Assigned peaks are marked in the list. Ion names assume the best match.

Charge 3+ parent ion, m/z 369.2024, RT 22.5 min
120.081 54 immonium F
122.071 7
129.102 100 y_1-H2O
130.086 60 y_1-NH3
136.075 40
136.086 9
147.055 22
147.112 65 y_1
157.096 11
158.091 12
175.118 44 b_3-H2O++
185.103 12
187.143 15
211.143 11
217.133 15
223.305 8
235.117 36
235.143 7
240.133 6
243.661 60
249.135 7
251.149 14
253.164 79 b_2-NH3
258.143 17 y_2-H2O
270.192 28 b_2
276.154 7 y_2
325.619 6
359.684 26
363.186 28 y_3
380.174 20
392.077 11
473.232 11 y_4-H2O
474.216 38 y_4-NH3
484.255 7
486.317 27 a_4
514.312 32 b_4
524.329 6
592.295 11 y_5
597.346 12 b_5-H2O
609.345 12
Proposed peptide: IRPFTQSEK (confident)
PTMs: none
Molecular formula: C49H80N14O15
Precursor mass error: -6.7 ppm
Share of listed intensity explained: 62%
From protein: Kinesin-like protein KIF20B (Kif20b, Q80WE4)
Organism: Mus musculus
Precursor neutral mass: 1104.585 Da
Order not fixed by the main ion series: I1-R2, P3-F4, T5-Q6

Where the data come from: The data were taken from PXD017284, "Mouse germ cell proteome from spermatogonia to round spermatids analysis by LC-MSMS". Taxonomy: Mus musculus. Protease: trypsin. Peptides were fragmented with HCD and the spectra were recorded on Q Exactive HF.